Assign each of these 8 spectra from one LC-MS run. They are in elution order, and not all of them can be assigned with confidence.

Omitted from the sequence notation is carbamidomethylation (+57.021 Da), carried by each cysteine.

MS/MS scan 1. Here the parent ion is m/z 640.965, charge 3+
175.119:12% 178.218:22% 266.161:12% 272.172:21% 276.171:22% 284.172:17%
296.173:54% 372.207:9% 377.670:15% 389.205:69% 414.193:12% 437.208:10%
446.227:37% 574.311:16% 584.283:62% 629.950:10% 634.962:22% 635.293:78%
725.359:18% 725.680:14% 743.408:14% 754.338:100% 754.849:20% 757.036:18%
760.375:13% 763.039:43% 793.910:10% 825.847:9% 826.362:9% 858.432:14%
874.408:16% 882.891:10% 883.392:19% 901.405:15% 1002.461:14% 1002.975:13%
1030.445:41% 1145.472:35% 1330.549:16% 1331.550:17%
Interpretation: CPRPQDFENGEYRPR
Conf.: 99%
Mods: only the fixed ones; Residues the ladder does not order: C1-R3, P4-D6, G10-E11, Y12-R13
Assignments:
* 175.119 = y1
* 272.172 = y2
* 296.173 = y4++
* 389.205 = y6++
* 446.227 = y7++
* 584.283 = y9++
* 414.193 = b3
* 754.338 = b6
* 377.670 = b6++
* 901.405 = b7
* 1030.445 = b8
* 1330.549 = b11
* 574.311 = y4-NH3
* 760.375 = y6-NH3
* 883.392 = b7-H2O
* 634.962 = prec-H2O+++
* 635.293 = prec-NH3+++
* 1331.550 = b11 isotope

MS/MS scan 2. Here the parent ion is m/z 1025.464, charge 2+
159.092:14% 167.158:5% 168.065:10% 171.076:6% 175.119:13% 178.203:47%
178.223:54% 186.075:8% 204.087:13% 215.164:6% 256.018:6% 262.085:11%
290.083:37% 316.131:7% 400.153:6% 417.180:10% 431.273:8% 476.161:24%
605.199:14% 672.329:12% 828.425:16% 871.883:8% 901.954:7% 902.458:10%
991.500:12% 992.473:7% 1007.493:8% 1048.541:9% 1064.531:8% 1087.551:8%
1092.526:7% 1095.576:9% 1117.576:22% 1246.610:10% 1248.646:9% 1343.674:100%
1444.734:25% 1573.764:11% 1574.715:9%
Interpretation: unidentified
Several fragments fit a peptide of similar m/z: CEWETPEGCEQVLAGKR (2+, m/z 1024.96): y1 175.119, b2 290.083, y4 431.273, b3 476.161, b4 605.199, y10 1117.576, y12 1343.674, y14 1573.764

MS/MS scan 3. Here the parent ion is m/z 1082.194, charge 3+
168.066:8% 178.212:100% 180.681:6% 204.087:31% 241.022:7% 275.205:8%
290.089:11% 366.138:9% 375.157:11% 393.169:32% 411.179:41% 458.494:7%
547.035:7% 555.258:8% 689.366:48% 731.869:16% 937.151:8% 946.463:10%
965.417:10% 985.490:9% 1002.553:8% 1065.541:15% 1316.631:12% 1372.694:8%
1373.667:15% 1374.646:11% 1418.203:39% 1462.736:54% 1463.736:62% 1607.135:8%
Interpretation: WSHPPSCIKTDCLSLPSFENAKPMGEKK
Conf.: 60%
Assignments:
* 275.205 = y2
* 689.366 = y6
* 1002.553 = y9
* 1462.736 = y13
* 731.869 = y13++
* 411.179 = b3
* 965.417 = b8
* 393.169 = b3-H2O
* 555.258 = internal PPSCI
* 1463.736 = y13 isotope

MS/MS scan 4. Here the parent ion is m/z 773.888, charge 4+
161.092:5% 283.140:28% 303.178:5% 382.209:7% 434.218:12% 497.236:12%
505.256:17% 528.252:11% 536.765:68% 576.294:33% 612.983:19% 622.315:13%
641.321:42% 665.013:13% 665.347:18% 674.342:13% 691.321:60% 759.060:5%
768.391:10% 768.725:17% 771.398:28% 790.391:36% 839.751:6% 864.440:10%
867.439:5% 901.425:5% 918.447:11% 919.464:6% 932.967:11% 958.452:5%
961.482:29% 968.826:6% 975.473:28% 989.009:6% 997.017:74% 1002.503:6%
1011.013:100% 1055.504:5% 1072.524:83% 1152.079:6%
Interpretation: TSAGMRQPQLISRDWHGVPGQVDAAMAGR
Conf.: 99%
Mods: none; Residues the ladder does not order: T1-S2, A3-D14, A27-R29
Assignments:
* 303.178 = y3
* 434.218 = y4
* 505.256 = y5
* 576.294 = y6
* 691.321 = y7
* 790.391 = y8
* 918.447 = y9
* 975.473 = y10
* 1072.524 = y11
* 536.765 = y11++
* 968.826 = y27+++
* 771.398 = b14++
* 864.440 = b15++
* 932.967 = b16++
* 622.315 = b16+++
* 961.482 = b17++
* 641.321 = b17+++
* 1011.013 = b18++
* 674.342 = b18+++
* 1152.079 = b21++
* 768.391 = b21+++
* 839.751 = b23+++
* 901.425 = y9-NH3
* 958.452 = y10-NH3
* 1055.504 = y11-NH3
* 528.252 = y11-NH3++
* 1002.503 = b18-NH3++
* 161.092 = a2
* 283.140 = internal PGQ
* 382.209 = internal VPGQ
* 497.236 = internal PGQVD
* 768.725 = b21+++ isotope

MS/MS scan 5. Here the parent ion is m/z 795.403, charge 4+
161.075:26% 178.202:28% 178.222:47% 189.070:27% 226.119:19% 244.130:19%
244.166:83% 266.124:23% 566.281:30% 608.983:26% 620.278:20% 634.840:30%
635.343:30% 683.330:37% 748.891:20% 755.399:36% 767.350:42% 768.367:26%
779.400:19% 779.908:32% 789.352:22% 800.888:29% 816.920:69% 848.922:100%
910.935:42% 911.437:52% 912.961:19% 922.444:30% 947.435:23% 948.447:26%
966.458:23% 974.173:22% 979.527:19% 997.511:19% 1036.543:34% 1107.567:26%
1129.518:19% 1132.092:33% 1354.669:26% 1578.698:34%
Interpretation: GMADQDGLKPIIDKPSEDSPPLEM[Oxidation]LGPRR
Conf.: 60%
Assignments:
* 634.840 = y11++
* 848.922 = y15++
* 566.281 = y15+++
* 912.961 = y16++
* 608.983 = y16+++
* 1132.092 = y20++
* 997.511 = y27+++
* 189.070 = b2
* 1354.669 = b13
* 816.920 = y15-CH4SO++
* 947.435 = b18-NH3++
* 161.075 = a2
* 779.400 = prec-CH4SO++++
* 635.343 = y11++ isotope

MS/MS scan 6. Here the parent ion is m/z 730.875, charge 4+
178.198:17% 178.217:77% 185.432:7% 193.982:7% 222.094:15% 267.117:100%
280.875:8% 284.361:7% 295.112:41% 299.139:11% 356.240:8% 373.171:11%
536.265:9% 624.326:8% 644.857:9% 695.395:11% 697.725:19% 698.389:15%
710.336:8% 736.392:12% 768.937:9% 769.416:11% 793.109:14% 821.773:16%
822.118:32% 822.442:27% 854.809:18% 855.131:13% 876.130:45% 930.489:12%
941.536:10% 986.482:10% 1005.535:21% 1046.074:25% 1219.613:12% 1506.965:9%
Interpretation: unknown

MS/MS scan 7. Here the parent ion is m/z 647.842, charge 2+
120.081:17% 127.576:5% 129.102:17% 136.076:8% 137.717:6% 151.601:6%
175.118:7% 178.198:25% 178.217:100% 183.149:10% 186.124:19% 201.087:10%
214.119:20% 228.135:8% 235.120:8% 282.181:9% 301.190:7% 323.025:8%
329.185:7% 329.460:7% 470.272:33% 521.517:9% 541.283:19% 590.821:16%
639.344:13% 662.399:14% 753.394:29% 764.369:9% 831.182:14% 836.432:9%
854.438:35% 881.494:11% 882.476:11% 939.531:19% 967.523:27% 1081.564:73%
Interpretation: none found

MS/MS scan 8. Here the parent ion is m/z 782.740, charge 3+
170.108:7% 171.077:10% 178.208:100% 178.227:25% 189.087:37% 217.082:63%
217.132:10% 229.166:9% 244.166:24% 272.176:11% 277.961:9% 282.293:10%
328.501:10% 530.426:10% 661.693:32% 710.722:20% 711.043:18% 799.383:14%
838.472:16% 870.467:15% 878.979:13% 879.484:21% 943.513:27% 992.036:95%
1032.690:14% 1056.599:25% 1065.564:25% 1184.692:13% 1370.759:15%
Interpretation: SEFPESWLWKIEELKEAPK
Conf.: 90%
Mods: none; Residues the ladder does not order: S1-E2, P4-W9, E12-A17, P18-K19
Assignments:
* 244.166 = y2
* 943.513 = y8
* 1056.599 = y9
* 1184.692 = y10
* 992.036 = y16++
* 661.693 = y16+++
* 1065.564 = y17++
* 217.082 = b2
* 870.467 = y14-NH3++
* 189.087 = a2
* 799.383 = internal PESWLW

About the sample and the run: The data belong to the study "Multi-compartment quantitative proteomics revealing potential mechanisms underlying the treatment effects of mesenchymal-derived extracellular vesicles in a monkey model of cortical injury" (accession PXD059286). This one is from Macaca mulatta. Experimental condition: material: depleted plasma; health: cortical injury of primary motor cortex; time: 14 days after injury (before second infusion). Proteins were digested with trypsin. Fragmentation was carried out by HCD, with Orbitrap Fusion Lumos as the instrument.